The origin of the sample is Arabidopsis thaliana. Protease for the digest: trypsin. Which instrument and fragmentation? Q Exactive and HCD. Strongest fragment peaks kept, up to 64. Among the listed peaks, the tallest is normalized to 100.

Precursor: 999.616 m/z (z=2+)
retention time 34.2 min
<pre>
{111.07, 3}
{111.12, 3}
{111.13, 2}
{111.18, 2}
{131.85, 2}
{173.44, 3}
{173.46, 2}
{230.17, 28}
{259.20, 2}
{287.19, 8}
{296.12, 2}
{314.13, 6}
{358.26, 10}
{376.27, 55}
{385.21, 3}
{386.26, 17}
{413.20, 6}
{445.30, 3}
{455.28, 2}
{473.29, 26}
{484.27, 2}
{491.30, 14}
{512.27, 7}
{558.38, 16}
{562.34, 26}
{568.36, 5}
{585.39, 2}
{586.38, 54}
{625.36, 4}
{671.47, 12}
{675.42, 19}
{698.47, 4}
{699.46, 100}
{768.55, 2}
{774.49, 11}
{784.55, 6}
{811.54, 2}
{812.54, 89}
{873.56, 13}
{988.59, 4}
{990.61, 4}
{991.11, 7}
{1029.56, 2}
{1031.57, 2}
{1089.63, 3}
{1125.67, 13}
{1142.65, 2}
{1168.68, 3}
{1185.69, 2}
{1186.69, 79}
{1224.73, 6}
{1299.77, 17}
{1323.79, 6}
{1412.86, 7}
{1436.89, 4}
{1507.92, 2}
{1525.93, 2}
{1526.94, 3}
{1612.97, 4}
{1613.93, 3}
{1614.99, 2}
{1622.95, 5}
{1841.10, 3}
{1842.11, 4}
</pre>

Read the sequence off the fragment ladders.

Neutral mass 1997.217 Da (precursor m/z 999.616, 2+).

Here is the y series, read from the C-terminus and starting from water plus a proton (19.018):
y1 376.27: +357.25 = K(+229.16)
y2 491.30: +115.03 = D
y3 562.34: +71.04 = A
y4 675.42: +113.08 = L/I
y5 774.49: +99.07 = V
y6 873.56: +99.07 = V
y7 988.59: +115.03 = D
y8 1089.63: +101.04 = T
y9 1186.69: +97.06 = P
y10 1299.77: +113.08 = L/I
y11 1412.86: +113.09 = L/I
y12 1525.93: +113.07 = L/I
y13 1612.97: +87.04 = S
Interval from the last y ion to the full peptide (MH+): 385.25 = possibly R, or G + V, after taking off the terminal +229.16

From the N-terminus, the b series, with one proton (1.007) as its origin:
b1 287.19: +286.18 = G with the terminal +229.16
b2 386.26: +99.07 = V
b3 473.29: +87.03 = S
b4 586.38: +113.09 = L/I
b5 699.46: +113.08 = L/I
b6 812.54: +113.08 = L/I
b? 1125.67: +313.13 = an unresolved gap
b? 1224.73: +99.06 = V
b? 1436.89: +212.16 = possibly L/I + V
b? 1507.92: +71.03 = A
b? 1622.95: +115.03 = D
Difference between MH+ less water and the last b ion: 357.26 = K(+229.16)

The match is (+229.16)-GVSLLLPTDVVIADK(+229.16) (calculated mass 1997.218 Da). The masses do not tell L from I, so that choice is not read from the ladders.

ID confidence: very strong
Fragment ions: 699.46 is b5, 812.54 is b6, 1186.69 is y9, 376.27 is y1, 586.38 is b4, 230.17 is tag ion, 562.34 is y3, 473.29 is b3, 675.42 is y4, 1299.77 is y10, 386.26 is b2, 558.38 is a4, 491.30 is y2, 873.56 is y6, 1125.67 is b9, 671.47 is a5, 774.49 is y5, 358.26 is a2, 287.19 is b1, 1412.86 is y11, 512.27 is internal PTDVV, 991.11 is precursor-NH3++, 314.13 is internal PTD, 784.55 is a6, 413.20 is internal PTDV, 1224.73 is b10, 568.36 is b4-H2O, 1622.95 is b14, 988.59 is y7, 990.61 is precursor-H2O++, 625.36 is internal PTDVVI, 1612.97 is y13, 1436.89 is b12, 1089.63 is y8, 445.30 is a3, 1168.68 is y9-H2O, 1526.94 is y12 isotope, 1525.93 is y12, 1507.92 is b13, 296.12 is internal PTD-H2O, 259.20 is a1, 455.28 is b3-H2O